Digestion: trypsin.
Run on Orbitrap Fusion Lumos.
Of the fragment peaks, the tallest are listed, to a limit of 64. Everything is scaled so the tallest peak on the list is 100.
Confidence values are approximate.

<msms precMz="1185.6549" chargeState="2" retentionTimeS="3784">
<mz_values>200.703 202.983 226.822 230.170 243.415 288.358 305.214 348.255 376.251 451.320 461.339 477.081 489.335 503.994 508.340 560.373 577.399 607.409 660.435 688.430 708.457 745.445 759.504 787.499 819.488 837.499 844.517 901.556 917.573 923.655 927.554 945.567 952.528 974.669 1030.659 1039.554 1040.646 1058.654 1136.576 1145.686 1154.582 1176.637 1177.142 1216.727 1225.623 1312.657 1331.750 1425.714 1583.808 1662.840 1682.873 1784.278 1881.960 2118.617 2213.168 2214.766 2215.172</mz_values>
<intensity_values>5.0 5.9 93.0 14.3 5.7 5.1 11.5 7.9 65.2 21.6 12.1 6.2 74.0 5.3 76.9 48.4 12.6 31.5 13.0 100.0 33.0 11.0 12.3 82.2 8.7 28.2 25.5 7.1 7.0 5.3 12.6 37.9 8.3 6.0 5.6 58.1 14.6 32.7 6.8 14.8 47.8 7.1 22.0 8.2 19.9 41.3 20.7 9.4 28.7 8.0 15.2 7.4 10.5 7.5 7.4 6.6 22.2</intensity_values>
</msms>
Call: [+304.2071]-AIAQVGTISAN[+0.9840]SDETVGK[+304.2071], probability 0.99
Mods: a TMTpro tag on the N-terminus, deamidation on N11 and a TMTpro tag on K18 | Calculated mass: 2369.2935 Da | Mass error: +0.7 ppm | Share of listed intensity explained: 82% | Neutral mass: 2369.295 Da | Order not fixed by the main ion series: none
Annotated peaks: 451.320 y1, 508.340 y2, 607.409 y3, 708.457 y4, 837.499 y5, 952.528 y6, 1039.554 y7, 1154.582 y8, 1225.623 y9, 1312.657 y10, 1583.808 y13, 1682.873 y14, 1881.960 y16, 376.251 b1, 489.335 b2, 560.373 b3, 688.430 b4, 787.499 b5, 844.517 b6, 945.567 b7, 1058.654 b8, 1145.686 b9, 1216.727 b10, 1331.750 b11, 1662.840 b14, 819.488 y5-18, 1136.576 y8-18, 927.554 b7-18, 1040.646 b8-18, 348.255 a1, 461.339 a2, 660.435 a4, 759.504 a5, 917.573 a7, 1030.659 a8, 1176.637 p-18^2, 1177.142 p-17^2, 305.214 intact tag